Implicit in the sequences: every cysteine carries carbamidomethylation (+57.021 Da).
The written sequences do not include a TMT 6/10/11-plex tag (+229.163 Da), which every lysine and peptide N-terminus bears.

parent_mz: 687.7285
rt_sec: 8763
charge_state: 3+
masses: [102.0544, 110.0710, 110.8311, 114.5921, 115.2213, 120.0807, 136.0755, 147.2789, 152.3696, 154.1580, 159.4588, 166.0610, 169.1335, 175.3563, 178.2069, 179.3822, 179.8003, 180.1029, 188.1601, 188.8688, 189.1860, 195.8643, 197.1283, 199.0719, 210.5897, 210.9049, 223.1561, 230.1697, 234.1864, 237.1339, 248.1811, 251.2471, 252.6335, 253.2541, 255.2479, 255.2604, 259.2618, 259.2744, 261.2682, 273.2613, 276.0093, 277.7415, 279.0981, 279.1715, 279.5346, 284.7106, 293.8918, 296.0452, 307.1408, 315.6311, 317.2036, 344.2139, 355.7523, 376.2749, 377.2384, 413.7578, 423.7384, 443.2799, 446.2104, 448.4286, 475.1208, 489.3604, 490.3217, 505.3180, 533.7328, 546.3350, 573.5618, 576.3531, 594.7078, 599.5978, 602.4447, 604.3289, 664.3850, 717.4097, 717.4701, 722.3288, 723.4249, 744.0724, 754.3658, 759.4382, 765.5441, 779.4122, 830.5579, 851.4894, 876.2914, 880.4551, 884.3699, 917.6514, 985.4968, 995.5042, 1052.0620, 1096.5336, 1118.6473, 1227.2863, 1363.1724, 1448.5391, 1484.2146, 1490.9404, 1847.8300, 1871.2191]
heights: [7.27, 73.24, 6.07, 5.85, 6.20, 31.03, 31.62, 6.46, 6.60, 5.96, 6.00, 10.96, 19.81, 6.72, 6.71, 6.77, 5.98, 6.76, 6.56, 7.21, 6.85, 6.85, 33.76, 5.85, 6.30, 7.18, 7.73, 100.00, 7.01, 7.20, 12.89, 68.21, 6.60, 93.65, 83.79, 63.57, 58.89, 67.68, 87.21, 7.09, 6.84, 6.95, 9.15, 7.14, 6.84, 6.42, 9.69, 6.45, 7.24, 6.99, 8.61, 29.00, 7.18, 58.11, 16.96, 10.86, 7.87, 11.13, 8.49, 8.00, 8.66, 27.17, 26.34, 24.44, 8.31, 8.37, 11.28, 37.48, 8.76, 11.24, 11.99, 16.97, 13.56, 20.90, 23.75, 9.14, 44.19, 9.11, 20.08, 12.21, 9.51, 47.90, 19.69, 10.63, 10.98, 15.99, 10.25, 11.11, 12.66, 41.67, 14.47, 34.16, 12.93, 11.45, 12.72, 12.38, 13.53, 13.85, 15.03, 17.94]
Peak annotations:
  376.2749 y(1)+ +K
  489.3604 y(2)+ +I
  602.4447 y(3)+ +L
  717.4701 y(4)+ +D
  830.5579 y(5)+ +I
  344.2139 b(1)+ +N
  604.3289 b(3)+ +PY
  717.4097 b(4)+ +L
  995.5042 b(6)+ +YD
  110.0710 imm(H)
  136.0755 imm(Y)
  230.1697 intact tag
Candidate: NPYLYDVHIDLIK, confident
Formula: C92[13C]8H155N19[15N]2O25
Monoisotopic mass: 2060.1712 Da
Precursor error: -3.7 ppm
Matched intensity: 23%
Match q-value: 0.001
Protein match: RRM domain-containing protein (MGAL_10B082788, A0A8B6EEL2)
Residues: 10-22
Species: Mytilus galloprovincialis
Measured neutral mass: 2060.164 Da

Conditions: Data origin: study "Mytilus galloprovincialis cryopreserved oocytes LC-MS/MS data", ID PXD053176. Taxon: Mytilus galloprovincialis. Conditions of this sample: material: oocytes; multiplexed conditions: seawater control, DMSO 1.5 M, ethylene glycol 1.5 M, each cryoprotectant with flash freezing or monitored slow freezing; fraction: 5. Protease: trypsin. Instrument: LTQ Orbitrap Elite.